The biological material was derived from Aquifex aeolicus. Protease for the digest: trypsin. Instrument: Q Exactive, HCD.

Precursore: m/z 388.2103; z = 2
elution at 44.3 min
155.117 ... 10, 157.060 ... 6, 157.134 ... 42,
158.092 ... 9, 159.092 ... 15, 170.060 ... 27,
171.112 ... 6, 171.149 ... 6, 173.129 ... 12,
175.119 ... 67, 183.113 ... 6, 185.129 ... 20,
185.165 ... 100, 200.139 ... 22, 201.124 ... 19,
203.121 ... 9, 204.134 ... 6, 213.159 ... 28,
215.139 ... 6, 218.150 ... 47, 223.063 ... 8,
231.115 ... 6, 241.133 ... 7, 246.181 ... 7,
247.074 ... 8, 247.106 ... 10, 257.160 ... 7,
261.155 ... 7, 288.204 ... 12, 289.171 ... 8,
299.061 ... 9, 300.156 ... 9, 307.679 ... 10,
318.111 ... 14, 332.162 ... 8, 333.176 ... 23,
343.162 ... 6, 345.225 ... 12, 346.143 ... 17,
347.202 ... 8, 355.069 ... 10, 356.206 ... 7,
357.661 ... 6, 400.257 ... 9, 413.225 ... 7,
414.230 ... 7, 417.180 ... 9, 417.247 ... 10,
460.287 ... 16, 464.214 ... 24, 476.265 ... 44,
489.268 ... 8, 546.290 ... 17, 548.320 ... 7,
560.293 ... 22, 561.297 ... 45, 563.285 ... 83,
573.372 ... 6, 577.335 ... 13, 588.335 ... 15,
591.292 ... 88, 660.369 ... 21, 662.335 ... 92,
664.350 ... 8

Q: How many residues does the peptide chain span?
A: The peptide is 7 residues long.

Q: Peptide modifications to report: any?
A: The answer is no.

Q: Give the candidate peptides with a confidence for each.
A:
#1 LADMAVR - 98%

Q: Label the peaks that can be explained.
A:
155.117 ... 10 ?, 157.060 ... 6 ?, 157.134 ... 42 a2,
158.092 ... 9 y1-17, 159.092 ... 15 ?, 170.060 ... 27 ?,
171.112 ... 6 ?, 171.149 ... 6 ?, 173.129 ... 12 ?,
175.119 ... 67 y1, 183.113 ... 6 ?, 185.129 ... 20 b2,
185.165 ... 100 ?, 200.139 ... 22 ?, 201.124 ... 19 ?,
203.121 ... 9 ?, 204.134 ... 6 ?, 213.159 ... 28 ?,
215.139 ... 6 ?, 218.150 ... 47 ?, 223.063 ... 8 ?,
231.115 ... 6 ?, 241.133 ... 7 ?, 246.181 ... 7 ?,
247.074 ... 8 ?, 247.106 ... 10 ?, 257.160 ... 7 y2-17,
261.155 ... 7 ?, 288.204 ... 12 ?, 289.171 ... 8 ?,
299.061 ... 9 ?, 300.156 ... 9 b3, 307.679 ... 10 ?,
318.111 ... 14 internal-ADM, 332.162 ... 8 ?, 333.176 ... 23 ?,
343.162 ... 6 ?, 345.225 ... 12 y3, 346.143 ... 17 ?,
347.202 ... 8 ?, 355.069 ... 10 ?, 356.206 ... 7 ?,
357.661 ... 6 ?, 400.257 ... 9 ?, 413.225 ... 7 ?,
414.230 ... 7 ?, 417.180 ... 9 internal-DMAV, 417.247 ... 10 ?,
460.287 ... 16 ?, 464.214 ... 24 ?, 476.265 ... 44 y4,
489.268 ... 8 ?, 546.290 ... 17 ?, 548.320 ... 7 ?,
560.293 ... 22 ?, 561.297 ... 45 ?, 563.285 ... 83 ?,
573.372 ... 6 ?, 577.335 ... 13 ?, 588.335 ... 15 ?,
591.292 ... 88 y5, 660.369 ... 21 ?, 662.335 ... 92 y6,
664.350 ... 8 ?